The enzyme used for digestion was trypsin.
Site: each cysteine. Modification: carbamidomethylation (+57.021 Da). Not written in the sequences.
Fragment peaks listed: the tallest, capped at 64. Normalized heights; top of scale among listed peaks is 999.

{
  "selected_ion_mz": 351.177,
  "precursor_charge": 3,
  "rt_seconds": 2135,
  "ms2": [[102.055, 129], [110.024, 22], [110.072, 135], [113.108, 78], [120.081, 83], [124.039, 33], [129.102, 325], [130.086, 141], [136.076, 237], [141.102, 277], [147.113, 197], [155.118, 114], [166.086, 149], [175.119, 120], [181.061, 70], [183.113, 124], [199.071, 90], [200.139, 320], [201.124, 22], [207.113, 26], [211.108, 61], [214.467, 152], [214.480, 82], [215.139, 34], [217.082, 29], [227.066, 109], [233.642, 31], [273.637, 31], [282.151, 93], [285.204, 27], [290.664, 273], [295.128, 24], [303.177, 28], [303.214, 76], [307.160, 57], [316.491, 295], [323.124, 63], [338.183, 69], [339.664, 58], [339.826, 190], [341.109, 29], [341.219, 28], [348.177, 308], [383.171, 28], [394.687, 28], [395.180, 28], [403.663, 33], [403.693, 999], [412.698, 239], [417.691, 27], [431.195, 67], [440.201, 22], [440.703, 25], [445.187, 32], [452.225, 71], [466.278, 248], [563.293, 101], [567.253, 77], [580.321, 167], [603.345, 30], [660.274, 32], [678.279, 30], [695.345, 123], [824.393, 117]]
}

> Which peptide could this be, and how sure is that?
NIEDNYRK
Est. probability: 99%
Lower-ranked matches: -

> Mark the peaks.
102.055: imm(E) | 129.102: y1-18 | 130.086: y1-17 | 136.076: imm(Y) | 147.113: y1 | 200.139: a2 | 211.108: b2-17 | 233.642: y3(2+) | 282.151: y4-17(2+) | 285.204: y2-18 | 290.664: y4(2+) | 303.214: y2 | 339.664: y5-17(2+) | 348.177: y5(2+) | 403.693: y6-18(2+) | 412.698: y6(2+) | 466.278: y3 | 563.293: y4-17 | 580.321: y4 | 695.345: y5 | 824.393: y6

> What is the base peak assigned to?
Peak at m/z 403.693, assigned y6-18(2+): the last 6 residues (EDNYRK), charge 2+ after loss of water.

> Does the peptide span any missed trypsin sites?
Yes; the enzyme missed 1, after R7.